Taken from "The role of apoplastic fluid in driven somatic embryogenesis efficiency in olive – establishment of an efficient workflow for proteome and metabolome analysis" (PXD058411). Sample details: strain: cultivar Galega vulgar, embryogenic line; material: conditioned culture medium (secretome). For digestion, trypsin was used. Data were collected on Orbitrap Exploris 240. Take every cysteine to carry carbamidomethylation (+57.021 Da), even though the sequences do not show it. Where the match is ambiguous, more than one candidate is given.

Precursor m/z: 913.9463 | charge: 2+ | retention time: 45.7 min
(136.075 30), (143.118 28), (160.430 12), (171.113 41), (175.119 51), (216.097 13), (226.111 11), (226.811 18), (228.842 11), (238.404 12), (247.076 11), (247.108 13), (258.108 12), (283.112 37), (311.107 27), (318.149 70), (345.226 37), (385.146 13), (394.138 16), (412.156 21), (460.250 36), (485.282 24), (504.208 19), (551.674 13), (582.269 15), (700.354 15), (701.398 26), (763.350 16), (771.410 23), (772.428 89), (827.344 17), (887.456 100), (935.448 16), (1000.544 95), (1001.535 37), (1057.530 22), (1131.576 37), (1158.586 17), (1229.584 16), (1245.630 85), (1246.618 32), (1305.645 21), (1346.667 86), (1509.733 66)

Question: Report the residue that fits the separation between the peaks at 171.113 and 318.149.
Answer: Peak-to-peak difference 147.036; matches methionine (M) with oxidation, residue mass 147.035.

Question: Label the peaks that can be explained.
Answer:
| m/z | ion |
|---|---|
| 136.075 | Y immonium |
| 143.118 | a2 |
| 171.113 | b2 |
| 175.119 | y1 |
| 216.097 | internal TN |
| 283.112 | internal M[Oxidation]Y-CO |
| 311.107 | internal M[Oxidation]Y |
| 318.149 | b3 |
| 345.226 | y3 |
| 412.156 | internal M[Oxidation]YT |
| 460.250 | y4 |
| 582.269 | b5 |
| 701.398 | y6 |
| 763.350 | b7-CH4SO |
| 772.428 | y7 |
| 827.344 | b7 |
| 887.456 | y8 |
| 1000.544 | y9 |
| 1131.576 | y10 |
| 1245.630 | y11 |
| 1346.667 | y12 |
| 1509.733 | y13 |

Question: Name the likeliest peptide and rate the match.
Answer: GIM[Oxidation]YTNMLDAQIDAVR, probability 0.99

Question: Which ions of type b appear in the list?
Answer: b2, b3, b5 and b7.

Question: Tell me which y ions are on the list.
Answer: y1, y3, y4, y6, y7, y8, y9, y10, y11, y12 and y13.

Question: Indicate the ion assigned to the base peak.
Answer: m/z 887.456, ion y8, the last 8 residues (DAQIDAVR), charge 1+.

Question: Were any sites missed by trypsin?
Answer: There are none.